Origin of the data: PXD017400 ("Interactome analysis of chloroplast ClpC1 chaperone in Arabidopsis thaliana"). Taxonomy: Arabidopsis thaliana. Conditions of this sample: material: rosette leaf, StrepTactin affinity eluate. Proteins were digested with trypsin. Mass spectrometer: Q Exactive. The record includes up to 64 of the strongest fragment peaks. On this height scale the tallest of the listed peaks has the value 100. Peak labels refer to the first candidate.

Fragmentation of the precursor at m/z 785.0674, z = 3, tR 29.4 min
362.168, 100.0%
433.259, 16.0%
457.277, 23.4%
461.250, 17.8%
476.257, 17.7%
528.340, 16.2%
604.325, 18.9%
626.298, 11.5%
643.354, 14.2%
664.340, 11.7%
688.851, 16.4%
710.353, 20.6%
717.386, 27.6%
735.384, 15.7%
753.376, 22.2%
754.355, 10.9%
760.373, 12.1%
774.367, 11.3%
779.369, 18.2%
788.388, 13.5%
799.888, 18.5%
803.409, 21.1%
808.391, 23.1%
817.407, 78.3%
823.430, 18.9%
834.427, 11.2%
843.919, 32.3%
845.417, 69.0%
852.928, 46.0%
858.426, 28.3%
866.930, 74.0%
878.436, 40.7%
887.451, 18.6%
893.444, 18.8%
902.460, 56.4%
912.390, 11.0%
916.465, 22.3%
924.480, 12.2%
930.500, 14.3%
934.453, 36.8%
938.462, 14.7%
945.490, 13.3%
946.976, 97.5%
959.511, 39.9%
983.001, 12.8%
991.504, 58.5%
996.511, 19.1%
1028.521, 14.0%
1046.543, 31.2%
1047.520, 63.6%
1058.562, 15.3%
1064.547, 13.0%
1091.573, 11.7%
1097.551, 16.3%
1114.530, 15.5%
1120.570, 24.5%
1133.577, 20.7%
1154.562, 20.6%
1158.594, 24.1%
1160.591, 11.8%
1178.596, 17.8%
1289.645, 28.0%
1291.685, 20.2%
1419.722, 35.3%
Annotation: b3 362.168, y7 760.373, b14-H2O++ 788.388, y15++ 834.427, b15-NH3++ 852.928, y9 934.453, y17-NH3++ 938.462, y17++ 946.976, b17++ 983.001, y18++ 996.511, b9-H2O 1046.543, y10 1047.520, b9 1064.547, b10-H2O 1160.591, b10 1178.596, y12 1289.645, b12 1419.722
Proposed peptide: FDVVPQHIQNQLSSKDQEVAA [fairly confident, 90%]
Chemical formula: C102H161N29O35 | Error: +4.0 ppm | Intensity explained: 33% | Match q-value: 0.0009 | Measured neutral mass: 2352.180 Da | Order not fixed by the main ion series: F1-V3, P5-Q6, H7-Q9, K15-Q17, E18-A21